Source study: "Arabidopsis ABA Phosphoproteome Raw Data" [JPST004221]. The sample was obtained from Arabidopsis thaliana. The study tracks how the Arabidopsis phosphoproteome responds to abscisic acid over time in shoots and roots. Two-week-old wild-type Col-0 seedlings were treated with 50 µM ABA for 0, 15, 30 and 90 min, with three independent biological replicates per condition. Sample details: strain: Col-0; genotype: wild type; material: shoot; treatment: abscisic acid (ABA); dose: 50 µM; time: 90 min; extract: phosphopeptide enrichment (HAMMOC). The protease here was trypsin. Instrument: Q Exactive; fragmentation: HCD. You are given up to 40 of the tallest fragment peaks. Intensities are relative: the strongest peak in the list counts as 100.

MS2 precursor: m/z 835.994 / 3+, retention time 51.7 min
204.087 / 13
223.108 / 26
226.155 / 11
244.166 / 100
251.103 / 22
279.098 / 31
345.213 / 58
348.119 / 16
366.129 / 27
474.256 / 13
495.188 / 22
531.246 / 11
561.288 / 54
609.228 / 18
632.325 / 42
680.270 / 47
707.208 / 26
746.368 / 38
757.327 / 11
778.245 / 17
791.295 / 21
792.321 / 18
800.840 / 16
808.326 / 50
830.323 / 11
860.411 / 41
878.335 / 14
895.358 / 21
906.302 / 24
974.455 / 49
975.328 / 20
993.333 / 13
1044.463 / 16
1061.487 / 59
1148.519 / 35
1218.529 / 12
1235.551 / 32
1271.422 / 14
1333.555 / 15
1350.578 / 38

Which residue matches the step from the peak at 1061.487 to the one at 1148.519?
The gap comes to 87.032. The residue that fits is serine (S), residue mass 87.032.

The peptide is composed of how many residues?
Residues: 22.

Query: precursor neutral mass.
2504.960 Da, found by subtracting 1.00728 from the m/z and multiplying the difference by 3.

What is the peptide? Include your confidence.
YDS[+79.9663]FNAQSYDSSSNNNASETPK
Match probability: 99%
Could also be: none close

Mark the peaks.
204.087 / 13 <unknown>
223.108 / 26 <unknown>
226.155 / 11 <y2-H2O>
244.166 / 100 <y2>
251.103 / 22 <a2>
279.098 / 31 <b2>
345.213 / 58 <y3>
348.119 / 16 <b3-H3PO4>
366.129 / 27 <internal-SYD>
474.256 / 13 <y4>
495.188 / 22 <b4-H3PO4>
531.246 / 11 <y10++>
561.288 / 54 <y5>
609.228 / 18 <b5-H3PO4>
632.325 / 42 <y6>
680.270 / 47 <b6-H3PO4>
707.208 / 26 <b5>
746.368 / 38 <y7>
757.327 / 11 <y14++>
778.245 / 17 <b6>
791.295 / 21 <unknown>
792.321 / 18 <y15-NH3++>
800.840 / 16 <y15++>
808.326 / 50 <b7-H3PO4>
830.323 / 11 <precursor-NH3+++>
860.411 / 41 <y8>
878.335 / 14 <unknown>
895.358 / 21 <b8-H3PO4>
906.302 / 24 <b7>
974.455 / 49 <y9>
975.328 / 20 <b8-H2O>
993.333 / 13 <b8>
1044.463 / 16 <y10-NH3>
1061.487 / 59 <y10>
1148.519 / 35 <y11>
1218.529 / 12 <y12-NH3>
1235.551 / 32 <y12>
1271.422 / 14 <b10>
1333.555 / 15 <y13-NH3>
1350.578 / 38 <y13>

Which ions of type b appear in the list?
b2, b5, b6, b7, b8 and b10.

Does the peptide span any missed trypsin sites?
No, none.

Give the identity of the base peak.
The peak at m/z 244.166 is y2: the last 2 residues (PK), charge 1+.